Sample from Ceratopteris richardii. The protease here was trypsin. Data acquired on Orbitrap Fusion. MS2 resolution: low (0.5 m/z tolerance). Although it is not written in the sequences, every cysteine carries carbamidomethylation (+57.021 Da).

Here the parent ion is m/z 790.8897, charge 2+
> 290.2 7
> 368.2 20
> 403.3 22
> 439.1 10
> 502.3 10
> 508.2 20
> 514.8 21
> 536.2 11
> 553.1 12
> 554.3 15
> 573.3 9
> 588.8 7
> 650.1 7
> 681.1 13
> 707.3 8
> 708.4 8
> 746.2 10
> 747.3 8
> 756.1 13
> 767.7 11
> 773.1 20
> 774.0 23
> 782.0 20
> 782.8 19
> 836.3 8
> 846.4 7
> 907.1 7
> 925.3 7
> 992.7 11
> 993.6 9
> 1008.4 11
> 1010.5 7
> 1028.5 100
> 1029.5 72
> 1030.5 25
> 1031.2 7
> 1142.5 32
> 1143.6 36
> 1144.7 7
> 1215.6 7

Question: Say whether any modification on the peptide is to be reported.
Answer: No reportable modification.

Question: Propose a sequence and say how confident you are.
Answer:
1. GYFANPGETAAVIDR, 0.99

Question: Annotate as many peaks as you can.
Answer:
ion	m/z
y10	1028.5
y10+i	1029.5
y11	1142.5
y3	403.3
y10²⁺	514.8
precursor-H2O²⁺	782.0
b3	368.2
y13²⁺	681.1
b5	553.1
b10	1008.4
b5-NH3	536.2
b4	439.1
y4	502.3
y5	573.3
b7	707.3
b8	836.3
y10-H2O	1010.5
y2	290.2